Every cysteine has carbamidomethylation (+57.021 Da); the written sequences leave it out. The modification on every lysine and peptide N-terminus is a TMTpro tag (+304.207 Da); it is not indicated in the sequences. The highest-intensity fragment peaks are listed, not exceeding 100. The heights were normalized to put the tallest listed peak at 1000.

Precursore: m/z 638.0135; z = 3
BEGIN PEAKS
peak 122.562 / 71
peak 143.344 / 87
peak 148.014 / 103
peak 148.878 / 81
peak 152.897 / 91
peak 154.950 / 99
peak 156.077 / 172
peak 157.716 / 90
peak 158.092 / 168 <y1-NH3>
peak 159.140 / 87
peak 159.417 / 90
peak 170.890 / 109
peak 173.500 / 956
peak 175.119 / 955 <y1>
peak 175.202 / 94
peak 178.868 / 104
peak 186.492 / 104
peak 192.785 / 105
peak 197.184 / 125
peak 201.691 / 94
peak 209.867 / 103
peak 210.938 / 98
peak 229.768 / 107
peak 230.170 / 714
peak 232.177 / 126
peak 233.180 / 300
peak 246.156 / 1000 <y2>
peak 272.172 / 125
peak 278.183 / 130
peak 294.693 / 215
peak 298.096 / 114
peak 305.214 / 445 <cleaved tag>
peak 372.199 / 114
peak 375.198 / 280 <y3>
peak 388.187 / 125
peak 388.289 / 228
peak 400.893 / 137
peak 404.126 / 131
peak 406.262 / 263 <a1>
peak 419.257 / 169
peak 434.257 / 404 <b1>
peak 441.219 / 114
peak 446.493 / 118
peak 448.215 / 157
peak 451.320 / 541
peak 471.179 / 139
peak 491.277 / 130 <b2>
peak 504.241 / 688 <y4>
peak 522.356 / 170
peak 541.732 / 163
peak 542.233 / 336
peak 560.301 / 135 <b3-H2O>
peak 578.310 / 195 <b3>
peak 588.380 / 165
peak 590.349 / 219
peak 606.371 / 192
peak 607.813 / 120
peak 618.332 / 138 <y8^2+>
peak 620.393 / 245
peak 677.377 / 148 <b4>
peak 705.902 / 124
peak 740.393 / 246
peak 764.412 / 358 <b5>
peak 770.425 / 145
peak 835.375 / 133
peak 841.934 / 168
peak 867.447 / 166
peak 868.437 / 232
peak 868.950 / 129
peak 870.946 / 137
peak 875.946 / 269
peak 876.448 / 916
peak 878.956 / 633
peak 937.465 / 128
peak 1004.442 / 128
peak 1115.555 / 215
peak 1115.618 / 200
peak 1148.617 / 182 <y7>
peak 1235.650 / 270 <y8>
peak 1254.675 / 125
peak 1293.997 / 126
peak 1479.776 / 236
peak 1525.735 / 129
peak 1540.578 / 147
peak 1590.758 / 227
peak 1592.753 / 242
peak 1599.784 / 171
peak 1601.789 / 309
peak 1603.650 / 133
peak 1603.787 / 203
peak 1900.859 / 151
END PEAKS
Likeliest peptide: EGSVSPKDEEAR
Confidence in the match: high, 99%
Theoretical neutral mass: 1911.0195 Da; Matched intensity: 29%; Cleavages seen: 9 of 11; Species: Rattus norvegicus; Observed mass: 1911.019 Da; Stretches of unproven order: P6-D8

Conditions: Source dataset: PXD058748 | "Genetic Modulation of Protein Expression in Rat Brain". Species sampled: Rattus norvegicus. Recorded for this sample: material: whole brain. Digest: trypsin. Fragmentation by HCD; spectra measured on Orbitrap Fusion.